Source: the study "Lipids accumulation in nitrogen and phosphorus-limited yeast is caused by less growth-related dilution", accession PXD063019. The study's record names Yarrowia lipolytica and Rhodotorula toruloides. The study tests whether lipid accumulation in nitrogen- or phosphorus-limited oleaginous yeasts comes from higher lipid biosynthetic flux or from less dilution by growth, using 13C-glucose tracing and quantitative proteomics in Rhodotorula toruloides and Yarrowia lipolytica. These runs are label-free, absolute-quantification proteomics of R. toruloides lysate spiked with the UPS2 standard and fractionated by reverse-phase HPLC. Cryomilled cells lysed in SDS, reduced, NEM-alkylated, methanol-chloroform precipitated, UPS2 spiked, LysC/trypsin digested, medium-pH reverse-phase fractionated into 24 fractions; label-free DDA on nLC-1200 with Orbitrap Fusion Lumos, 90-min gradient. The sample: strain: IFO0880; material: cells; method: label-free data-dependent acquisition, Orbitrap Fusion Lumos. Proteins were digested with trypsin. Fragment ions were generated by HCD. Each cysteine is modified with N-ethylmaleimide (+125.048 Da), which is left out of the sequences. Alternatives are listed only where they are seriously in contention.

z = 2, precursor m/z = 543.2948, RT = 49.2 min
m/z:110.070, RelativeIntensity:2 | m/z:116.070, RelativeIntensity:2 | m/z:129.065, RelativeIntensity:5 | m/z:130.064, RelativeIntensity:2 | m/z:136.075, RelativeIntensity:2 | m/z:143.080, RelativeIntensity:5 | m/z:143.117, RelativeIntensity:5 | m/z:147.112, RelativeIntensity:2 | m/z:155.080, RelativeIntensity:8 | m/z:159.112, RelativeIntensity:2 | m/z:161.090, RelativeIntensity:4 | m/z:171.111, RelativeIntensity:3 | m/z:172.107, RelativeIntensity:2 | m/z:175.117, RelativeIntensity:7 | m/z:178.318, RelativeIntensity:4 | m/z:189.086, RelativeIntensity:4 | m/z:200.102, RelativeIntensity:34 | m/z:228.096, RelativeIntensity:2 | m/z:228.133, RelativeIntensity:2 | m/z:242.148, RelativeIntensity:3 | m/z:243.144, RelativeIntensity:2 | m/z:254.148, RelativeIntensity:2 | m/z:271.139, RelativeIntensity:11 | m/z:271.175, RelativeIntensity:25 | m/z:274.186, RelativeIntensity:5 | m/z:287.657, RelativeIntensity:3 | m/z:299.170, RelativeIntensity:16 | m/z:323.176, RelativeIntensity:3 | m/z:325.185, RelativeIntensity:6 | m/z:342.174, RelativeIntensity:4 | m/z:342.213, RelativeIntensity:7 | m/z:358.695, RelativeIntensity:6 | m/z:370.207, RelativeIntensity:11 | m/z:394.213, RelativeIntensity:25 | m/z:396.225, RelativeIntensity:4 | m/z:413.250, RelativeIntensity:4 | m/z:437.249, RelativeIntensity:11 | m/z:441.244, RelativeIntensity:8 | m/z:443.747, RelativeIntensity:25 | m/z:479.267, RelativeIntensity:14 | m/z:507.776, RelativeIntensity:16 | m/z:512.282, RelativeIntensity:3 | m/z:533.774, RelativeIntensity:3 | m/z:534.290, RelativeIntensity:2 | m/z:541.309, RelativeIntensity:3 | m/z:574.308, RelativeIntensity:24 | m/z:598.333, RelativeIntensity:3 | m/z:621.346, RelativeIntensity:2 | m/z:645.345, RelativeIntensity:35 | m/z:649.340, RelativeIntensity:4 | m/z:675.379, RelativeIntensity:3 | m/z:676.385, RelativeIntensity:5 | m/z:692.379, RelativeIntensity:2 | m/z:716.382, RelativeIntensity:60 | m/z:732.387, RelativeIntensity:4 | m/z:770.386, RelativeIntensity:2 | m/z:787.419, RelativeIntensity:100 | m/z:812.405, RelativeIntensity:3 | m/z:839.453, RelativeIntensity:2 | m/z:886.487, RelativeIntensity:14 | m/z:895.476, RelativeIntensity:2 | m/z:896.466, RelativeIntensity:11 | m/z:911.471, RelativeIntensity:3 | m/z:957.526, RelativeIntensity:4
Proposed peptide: QLGVNVHYR - 65% or QLGVNHVYR - 10%
Precursor neutral mass: 1084.575 Da
Assignments (best match): 175.117 is y1; 574.308 is y4; 287.657 is y4++; 787.419 is y6; 394.213 is y6++; 957.526 is y8; 479.267 is y8++; 242.148 is b2; 299.170 is b3; 512.282 is b5; 911.471 is b8; 770.386 is y6-NH3; 271.175 is a3; 534.290 is precursor-H2O++; 271.139 is int(GVN); 370.207 is int(GVNV); 110.070 is immonium H; 136.075 is immonium Y